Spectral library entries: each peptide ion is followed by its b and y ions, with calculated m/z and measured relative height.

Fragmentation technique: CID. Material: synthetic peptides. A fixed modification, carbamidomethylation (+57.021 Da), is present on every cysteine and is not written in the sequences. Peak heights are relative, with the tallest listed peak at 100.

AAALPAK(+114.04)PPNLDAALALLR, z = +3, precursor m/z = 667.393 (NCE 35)
(214.119,3.0) <b(3)>
(327.203,6.0) <b(4)>
(401.287,1.0) <y(3)>
(472.324,2.0) <y(4)>
(579.835,1.0) <b(11)++>
(585.408,2.0) <y(5)>
(632.375,10.0) <y(12)++>
(656.445,2.0) <y(6)>
(708.386,1.0) <b(14)++>
(737.430,4.0) <b(7)>
(753.444,2.0) <y(13)++>
(764.928,2.0) <b(15)++>
(788.962,1.0) <y(14)++>
(837.489,100.0) <y(15)++>
(842.509,1.0) <y(8)>
(913.530,1.0) <b(18)++>
(929.549,1.0) <y(17)++>

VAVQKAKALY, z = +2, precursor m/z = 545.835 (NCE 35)
(171.113,17.0) <b(2)>
(182.081,13.0) <y(1)>
(270.181,12.0) <b(3)>
(295.165,15.0) <y(2)>
(299.190,5.0) <b(6)++>
(347.218,2.0) <y(6)++>
(363.237,2.0) <b(7)++>
(366.202,4.0) <y(3)>
(398.240,17.0) <b(4)>
(411.248,7.0) <y(7)++>
(455.298,69.0) <b(9)++>
(460.782,100.0) <y(8)++>
(494.297,14.0) <y(4)>
(496.300,46.0) <y(9)++>
(526.335,6.0) <b(5)>
(565.334,26.0) <y(5)>
(597.372,14.0) <b(6)>
(693.429,37.0) <y(6)>
(725.467,19.0) <b(7)>
(796.504,22.0) <b(8)>
(821.488,23.0) <y(7)>
(909.588,17.0) <b(9)>
(920.556,17.0) <y(8)>
(991.594,1.0) <y(9)>

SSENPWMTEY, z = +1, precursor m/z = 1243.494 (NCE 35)
(515.210,2.0) <b(5)>
(543.212,2.0) <y(4)>
(701.289,18.0) <b(6)>
(729.291,2.0) <y(5)>
(826.344,91.0) <y(6)>
(832.329,62.0) <b(7)>
(933.377,46.0) <b(8)>
(940.387,17.0) <y(7)>
(1062.420,100.0) <b(9)>
(1069.430,3.0) <y(8)>

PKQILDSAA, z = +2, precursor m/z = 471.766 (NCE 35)
(161.092,12.1) <y(2)>
(226.155,16.5) <b(2)>
(248.124,22.0) <y(3)>
(348.208,16.5) <b(6)++>
(354.214,16.5) <b(3)>
(363.151,31.9) <y(4)>
(391.724,8.8) <b(7)++>
(423.240,2.2) <y(8)++>
(427.243,100.0) <b(8)++>
(467.298,5.5) <b(4)>
(580.382,93.4) <b(5)>
(589.319,6.6) <y(6)>
(695.409,70.3) <b(6)>
(717.378,11.0) <y(7)>
(782.441,17.6) <b(7)>
(845.473,4.4) <y(8)>
(853.478,14.3) <b(8)>

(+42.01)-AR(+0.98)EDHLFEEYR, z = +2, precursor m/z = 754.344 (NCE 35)
(271.140,2.0) <b(2)>
(326.638,2.0) <b(5)++>
(338.182,47.0) <y(2)>
(383.180,2.0) <b(6)++>
(456.714,2.0) <b(7)++>
(467.225,43.0) <y(3)>
(497.243,12.0) <y(7)++>
(515.210,4.0) <b(4)>
(554.757,14.0) <y(8)++>
(585.757,1.0) <b(9)++>
(596.267,24.0) <y(4)>
(619.278,100.0) <y(9)++>
(652.269,14.0) <b(5)>
(667.288,13.0) <b(10)++>
(697.820,11.0) <y(10)++>
(743.336,78.0) <y(5)>
(765.353,11.0) <b(6)>
(856.420,33.0) <y(6)>
(912.421,18.0) <b(7)>
(993.479,67.0) <y(7)>
(1041.464,36.0) <b(8)>
(1108.506,31.0) <y(8)>
(1170.506,42.0) <b(9)>
(1237.548,76.0) <y(9)>
(1333.570,7.0) <b(10)>

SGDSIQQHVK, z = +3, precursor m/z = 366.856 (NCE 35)
(145.061,16.0) <b(2)>
(147.113,4.0) <y(1)>
(246.181,4.0) <y(2)>
(260.088,8.0) <b(3)>
(320.182,7.0) <y(5)++>
(347.120,3.0) <b(4)>
(376.724,8.0) <y(6)++>
(383.240,3.0) <y(3)>
(420.240,52.0) <y(7)++>
(427.194,4.0) <b(8)++>
(460.204,4.0) <b(5)>
(476.728,2.0) <b(9)++>
(477.754,100.0) <y(8)++>
(506.265,61.0) <y(9)++>
(511.299,8.0) <y(4)>
(639.357,7.0) <y(5)>

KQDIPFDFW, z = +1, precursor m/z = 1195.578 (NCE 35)
(352.166,1.0) <y(2)>
(372.188,1.0) <b(3)>
(467.193,4.0) <y(3)>
(485.272,19.0) <b(4)>
(582.325,2.0) <b(5)>
(711.314,100.0) <y(5)>
(729.393,8.0) <b(6)>
(824.398,22.0) <y(6)>
(844.420,85.0) <b(7)>
(939.425,1.0) <y(7)>
(991.488,54.0) <b(8)>
(1067.483,5.0) <y(8)>

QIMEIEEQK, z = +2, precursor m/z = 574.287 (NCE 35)
(242.150,10.0) <b(2)>
(275.171,8.0) <y(2)>
(373.190,4.0) <b(3)>
(388.195,1.0) <y(6)++>
(404.214,19.0) <y(3)>
(453.715,38.0) <y(7)++>
(502.233,4.0) <b(4)>
(510.258,2.0) <y(8)++>
(533.257,100.0) <y(4)>
(615.317,4.0) <b(5)>
(646.341,78.0) <y(5)>
(744.360,3.0) <b(6)>
(775.383,36.0) <y(6)>
(873.402,3.0) <b(7)>
(906.424,41.0) <y(7)>
(1001.461,2.0) <b(8)>

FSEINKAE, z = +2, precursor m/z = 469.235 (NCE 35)
(148.060,10.0) <y(1)>
(219.098,8.0) <y(2)>
(235.108,29.0) <b(2)>
(347.193,10.0) <y(3)>
(352.185,3.0) <y(6)++>
(364.150,18.0) <b(3)>
(395.701,7.0) <y(7)++>
(461.235,100.0) <y(4)>
(477.234,5.0) <b(4)>
(574.320,41.0) <y(5)>
(591.277,4.0) <b(5)>
(703.362,66.0) <y(6)>
(719.372,8.0) <b(6)>
(790.394,44.0) <y(7)>